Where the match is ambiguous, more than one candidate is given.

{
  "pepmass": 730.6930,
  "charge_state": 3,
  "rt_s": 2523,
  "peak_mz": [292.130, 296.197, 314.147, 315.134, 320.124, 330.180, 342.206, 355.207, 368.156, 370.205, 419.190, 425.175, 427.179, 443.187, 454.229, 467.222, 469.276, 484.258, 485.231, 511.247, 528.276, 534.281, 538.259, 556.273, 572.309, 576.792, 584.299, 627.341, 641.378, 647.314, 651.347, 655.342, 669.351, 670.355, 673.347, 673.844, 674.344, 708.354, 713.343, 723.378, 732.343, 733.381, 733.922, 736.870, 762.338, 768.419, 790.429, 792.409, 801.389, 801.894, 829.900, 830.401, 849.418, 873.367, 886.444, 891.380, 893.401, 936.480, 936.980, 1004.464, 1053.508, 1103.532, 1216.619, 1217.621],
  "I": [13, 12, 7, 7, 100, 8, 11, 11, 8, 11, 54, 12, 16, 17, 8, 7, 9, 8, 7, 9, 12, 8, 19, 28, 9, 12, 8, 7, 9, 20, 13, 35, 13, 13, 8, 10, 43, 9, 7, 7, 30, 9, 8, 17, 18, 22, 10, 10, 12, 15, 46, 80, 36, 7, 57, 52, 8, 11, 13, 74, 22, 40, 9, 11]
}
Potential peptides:
1. DGFVLGEGAGALVLEDYEHAK	firm
Modified residues: none; Molecular formula: C98H148N24O33; Precursor error: -3.1 ppm; Explained intensity: 53%; Backbone bonds with an ion: 14 of 20; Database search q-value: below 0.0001; Neutral mass: 2189.057 Da
What each peak is:
a3	292.130
b3	320.124
y3	355.207
b4	419.190
y4-NH3	467.222
y5	647.314
y19+++	673.347
y13++	708.354
y14++	736.870
y6	762.338
y15++	801.389
y15++ isotope	801.894
y16++	829.900
y16++ isotope	830.401
y7-H2O	873.367
y17++	886.444
y7	891.380
y8	1004.464
y9	1103.532
y10	1216.619
y10 isotope	1217.621

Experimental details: Origin (species): Flavobacterium sp. F52. Sample conditions: strain: DSM2064 (UW101); material: whole cells; medium: minimal A medium with xyloglucan. The sample was digested using trypsin. Spectra from Orbitrap Fusion.